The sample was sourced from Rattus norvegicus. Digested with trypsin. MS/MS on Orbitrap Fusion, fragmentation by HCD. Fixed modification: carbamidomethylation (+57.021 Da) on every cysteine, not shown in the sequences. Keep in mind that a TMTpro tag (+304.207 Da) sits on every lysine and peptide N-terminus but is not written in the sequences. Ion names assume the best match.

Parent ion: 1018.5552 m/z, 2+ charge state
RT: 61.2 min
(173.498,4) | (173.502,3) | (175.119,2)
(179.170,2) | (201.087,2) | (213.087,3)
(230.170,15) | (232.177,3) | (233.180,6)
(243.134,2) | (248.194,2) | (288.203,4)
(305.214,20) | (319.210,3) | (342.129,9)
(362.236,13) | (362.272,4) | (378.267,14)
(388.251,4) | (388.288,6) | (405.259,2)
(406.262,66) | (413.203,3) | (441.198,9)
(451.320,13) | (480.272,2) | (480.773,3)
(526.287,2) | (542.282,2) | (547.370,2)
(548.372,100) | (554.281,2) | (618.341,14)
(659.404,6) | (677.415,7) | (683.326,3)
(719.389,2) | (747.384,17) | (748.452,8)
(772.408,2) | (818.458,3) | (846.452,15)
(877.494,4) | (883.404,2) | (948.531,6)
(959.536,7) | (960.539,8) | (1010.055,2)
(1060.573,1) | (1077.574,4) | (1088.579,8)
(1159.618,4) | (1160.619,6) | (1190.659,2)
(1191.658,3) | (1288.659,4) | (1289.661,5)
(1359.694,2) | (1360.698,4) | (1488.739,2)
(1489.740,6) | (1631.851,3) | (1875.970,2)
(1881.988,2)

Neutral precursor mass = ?
2035.096 Da, from (m/z − 1.00728) × 2.

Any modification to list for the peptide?
Modifications to report: none.

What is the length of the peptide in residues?
The peptide is 13 residues long.

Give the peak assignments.
451.320 = y1, 548.372 = y2, 677.415 = y3, 748.452 = y4, 877.494 = y5, 948.531 = y6, 1077.574 = y7, 1190.659 = y8, 406.262 = b1, 618.341 = b3, 747.384 = b4, 846.452 = b5, 959.536 = b6, 1088.579 = b7, 1159.618 = b8, 1288.659 = b9, 1359.694 = b10, 1488.739 = b11, 659.404 = y3-H2O, 378.267 = a1, 719.389 = a4, 818.458 = a5, 201.087 = internal EA, 213.087 = internal PD, 243.134 = internal LE, 342.129 = internal PDE, 441.198 = internal PDEV, 554.281 = internal PDEVL, 683.326 = internal PDEVLE, 305.214 = whole tag, 1289.661 = b9 isotope

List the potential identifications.
- TPDEVLEAEAEPK [99%]

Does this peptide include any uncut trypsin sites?
The peptide contains none.